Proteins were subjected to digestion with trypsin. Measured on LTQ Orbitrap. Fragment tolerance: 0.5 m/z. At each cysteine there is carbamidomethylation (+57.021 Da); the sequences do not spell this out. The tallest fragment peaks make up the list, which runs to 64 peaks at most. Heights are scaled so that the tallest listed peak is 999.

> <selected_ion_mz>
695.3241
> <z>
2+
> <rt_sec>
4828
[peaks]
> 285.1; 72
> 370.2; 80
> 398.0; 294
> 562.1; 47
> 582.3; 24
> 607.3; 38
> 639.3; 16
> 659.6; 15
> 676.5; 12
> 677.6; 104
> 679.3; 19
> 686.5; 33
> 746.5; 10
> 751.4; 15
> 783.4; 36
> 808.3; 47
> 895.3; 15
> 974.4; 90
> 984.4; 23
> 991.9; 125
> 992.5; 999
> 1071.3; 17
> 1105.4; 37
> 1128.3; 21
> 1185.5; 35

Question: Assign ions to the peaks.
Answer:
mz,ion
285.1,b3
370.2,a4
398.0,b4
582.3,b6
607.3,y7
639.3,b7
679.3,b8-NH3
686.5,p-H2O++
783.4,b9
808.3,y10
895.3,y11
974.4,y12-H2O
984.4,b12
992.5,y12
1105.4,y13
1185.5,b15

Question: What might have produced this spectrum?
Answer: AVNIPSGGSGGSSGGW
Probability: 99%